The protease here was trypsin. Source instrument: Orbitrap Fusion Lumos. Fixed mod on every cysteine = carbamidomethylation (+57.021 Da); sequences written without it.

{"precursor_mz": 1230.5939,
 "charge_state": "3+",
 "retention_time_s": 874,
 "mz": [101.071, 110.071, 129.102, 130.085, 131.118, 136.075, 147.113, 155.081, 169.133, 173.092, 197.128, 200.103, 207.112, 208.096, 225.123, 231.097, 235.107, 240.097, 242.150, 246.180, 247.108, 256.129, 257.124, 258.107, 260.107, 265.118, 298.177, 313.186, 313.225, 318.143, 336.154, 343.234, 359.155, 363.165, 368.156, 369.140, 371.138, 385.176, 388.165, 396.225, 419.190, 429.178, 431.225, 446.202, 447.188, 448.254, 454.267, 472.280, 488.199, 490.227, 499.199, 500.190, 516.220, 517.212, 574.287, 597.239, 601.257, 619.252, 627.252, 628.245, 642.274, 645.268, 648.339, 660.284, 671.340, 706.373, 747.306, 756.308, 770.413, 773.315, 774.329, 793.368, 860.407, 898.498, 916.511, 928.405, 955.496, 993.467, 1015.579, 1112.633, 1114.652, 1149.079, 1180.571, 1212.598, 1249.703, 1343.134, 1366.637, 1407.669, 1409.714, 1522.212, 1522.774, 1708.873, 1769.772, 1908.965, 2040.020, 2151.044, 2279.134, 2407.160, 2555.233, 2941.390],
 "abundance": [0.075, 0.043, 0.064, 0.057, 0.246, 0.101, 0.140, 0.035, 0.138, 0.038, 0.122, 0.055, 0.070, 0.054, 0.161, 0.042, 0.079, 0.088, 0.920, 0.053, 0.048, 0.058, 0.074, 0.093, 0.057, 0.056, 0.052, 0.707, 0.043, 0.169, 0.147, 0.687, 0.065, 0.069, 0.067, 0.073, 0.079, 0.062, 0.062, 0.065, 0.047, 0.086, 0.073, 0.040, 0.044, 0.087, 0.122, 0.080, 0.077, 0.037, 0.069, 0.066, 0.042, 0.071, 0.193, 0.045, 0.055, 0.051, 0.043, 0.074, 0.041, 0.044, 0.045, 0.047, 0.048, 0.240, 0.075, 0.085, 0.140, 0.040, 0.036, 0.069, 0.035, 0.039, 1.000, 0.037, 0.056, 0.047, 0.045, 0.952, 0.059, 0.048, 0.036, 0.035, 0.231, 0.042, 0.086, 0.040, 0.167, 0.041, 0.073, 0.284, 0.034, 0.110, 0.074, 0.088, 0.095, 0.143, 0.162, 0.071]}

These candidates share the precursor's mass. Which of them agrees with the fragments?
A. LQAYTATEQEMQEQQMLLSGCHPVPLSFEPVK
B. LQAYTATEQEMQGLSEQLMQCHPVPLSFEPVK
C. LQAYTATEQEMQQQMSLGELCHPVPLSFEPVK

Selected: C, LQAYTATEQEMQQQMSLGELCHPVPLSFEPVK. Matched b and y ions by option: 16 for A, 17 for B and 19 for C.

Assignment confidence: 99%
Peak labels: immonium Q (101.071) | immonium H (110.071) | y1-H2O (129.102) | y1-NH3 (130.085) | immonium Y (136.075) | y1 (147.113) | internal TA-H2O (155.081) | internal PV-CO (169.133) | internal TA (173.092) | internal PV (197.128) | internal QA (200.103) | internal AY-CO (207.112) | b2-NH3 (225.123) | internal TE (231.097) | internal AY (235.107) | internal EQ-H2O (240.097) | b2 (242.150) | y2 (246.180) | internal YT-H2O (247.108) | internal QQ (257.124) | internal EQ (258.107) | internal MQ (260.107) | internal YT (265.118) | internal PLS (298.177) | b3 (313.186) | internal AYT-H2O (318.143) | internal AYT (336.154) | y3 (343.234) | internal TEQ (359.155) | internal QAY (363.165) | internal MQQ (388.165) | y4-H2O (454.267) | y4 (472.280) | internal TEQE (488.199) | internal MQQQ (516.220) | internal PLSFE (574.287) | b6 (648.339) | internal PLSFEP (671.340) | y6 (706.373) | b8-H2O (860.407) | y8-H2O (898.498) | y8 (916.511) | y9 (1015.579) | y10 (1112.633) | y21(2+) (1212.598) | y11 (1249.703) | y12 (1409.714) | y15 (1708.873) | y17 (1908.965) | y18 (2040.020) | y19-NH3 (2151.044) | y20-NH3 (2279.134) | y21-NH3 (2407.160) | y22 (2555.233) | y25 (2941.390)